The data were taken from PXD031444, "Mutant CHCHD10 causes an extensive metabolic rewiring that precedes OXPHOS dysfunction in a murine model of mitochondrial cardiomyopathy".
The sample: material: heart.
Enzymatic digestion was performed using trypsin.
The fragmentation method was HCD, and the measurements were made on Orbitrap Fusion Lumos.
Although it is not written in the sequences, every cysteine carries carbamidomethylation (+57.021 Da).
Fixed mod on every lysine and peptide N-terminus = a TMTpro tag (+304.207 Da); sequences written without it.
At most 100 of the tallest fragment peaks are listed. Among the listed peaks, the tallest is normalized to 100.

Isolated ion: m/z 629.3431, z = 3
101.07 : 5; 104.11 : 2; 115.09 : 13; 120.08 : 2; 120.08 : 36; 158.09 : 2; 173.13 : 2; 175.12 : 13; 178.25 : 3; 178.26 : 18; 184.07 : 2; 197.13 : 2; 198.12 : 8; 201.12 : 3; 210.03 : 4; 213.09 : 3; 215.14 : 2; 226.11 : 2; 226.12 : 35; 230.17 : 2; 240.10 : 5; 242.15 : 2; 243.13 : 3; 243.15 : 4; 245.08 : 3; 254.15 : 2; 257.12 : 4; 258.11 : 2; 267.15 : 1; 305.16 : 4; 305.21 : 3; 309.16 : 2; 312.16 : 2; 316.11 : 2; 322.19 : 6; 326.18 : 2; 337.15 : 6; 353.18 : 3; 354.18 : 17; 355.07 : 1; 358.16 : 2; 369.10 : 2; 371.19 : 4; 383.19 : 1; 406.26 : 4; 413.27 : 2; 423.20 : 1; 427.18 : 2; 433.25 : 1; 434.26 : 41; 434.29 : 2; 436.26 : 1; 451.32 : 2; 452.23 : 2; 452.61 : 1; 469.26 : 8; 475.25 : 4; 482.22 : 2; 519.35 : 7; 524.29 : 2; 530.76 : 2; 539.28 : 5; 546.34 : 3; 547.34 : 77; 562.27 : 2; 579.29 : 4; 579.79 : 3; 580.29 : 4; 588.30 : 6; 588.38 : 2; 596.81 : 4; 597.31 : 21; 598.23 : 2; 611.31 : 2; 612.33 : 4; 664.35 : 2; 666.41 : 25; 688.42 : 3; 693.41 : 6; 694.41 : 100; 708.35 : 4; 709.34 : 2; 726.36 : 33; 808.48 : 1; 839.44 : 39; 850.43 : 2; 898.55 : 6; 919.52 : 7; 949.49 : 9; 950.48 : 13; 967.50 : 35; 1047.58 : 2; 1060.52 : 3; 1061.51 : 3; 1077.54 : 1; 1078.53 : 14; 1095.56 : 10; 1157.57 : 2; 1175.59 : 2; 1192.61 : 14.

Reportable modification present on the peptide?
None.

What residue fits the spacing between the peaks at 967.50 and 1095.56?
The gap amounts to 128.06; the matching residue is glutamine (Q) at residue mass 128.06.

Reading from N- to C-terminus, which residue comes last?
Arginine, symbol R.

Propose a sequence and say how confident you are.
ELFPQQLEQFFR, 99%

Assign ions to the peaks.
175.12 [y1], 322.19 [y2], 469.26 [y3], 597.31 [y4], 726.36 [y5], 839.44 [y6], 967.50 [y7], 1095.56 [y8], 1192.61 [y9], 596.81 [y9++], 434.26 [b1], 547.34 [b2], 694.41 [b3], 919.52 [b5], 1047.58 [b6], 158.09 [y1-NH3], 305.16 [y2-NH3], 452.23 [y3-NH3], 580.29 [y4-NH3], 708.35 [y5-H2O], 709.34 [y5-NH3], 949.49 [y7-H2O], 950.48 [y7-NH3], 475.25 [y7-H2O++], 1077.54 [y8-H2O], 1078.53 [y8-NH3], 539.28 [y8-H2O++], 1175.59 [y9-NH3], 588.30 [y9-NH3++], 406.26 [a1], 519.35 [a2], 666.41 [a3], 198.12 [internal PQ-CO], 215.14 [internal LE-CO], 226.12 [internal PQ], 240.10 [internal EQ-H2O], 242.15 [internal QL], 243.13 [internal LE], 257.12 [internal QQ], 258.11 [internal EQ], 353.18 [internal QLE-H2O], 354.18 [internal PQQ], 371.19 [internal QLE], 423.20 [internal QFF], 101.07 [imm. Q], 120.08 [imm. F], 305.21 [cleaved tag]

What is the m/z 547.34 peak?
mz=547.34; ion=b2; description=the first 2 residues (EL), charge 1+

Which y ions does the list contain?
y1, y2, y3, y4, y5, y6, y7, y8 and y9.

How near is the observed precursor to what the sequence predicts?
A theoretical m/z of 629.3426 puts the error at +0.8 ppm.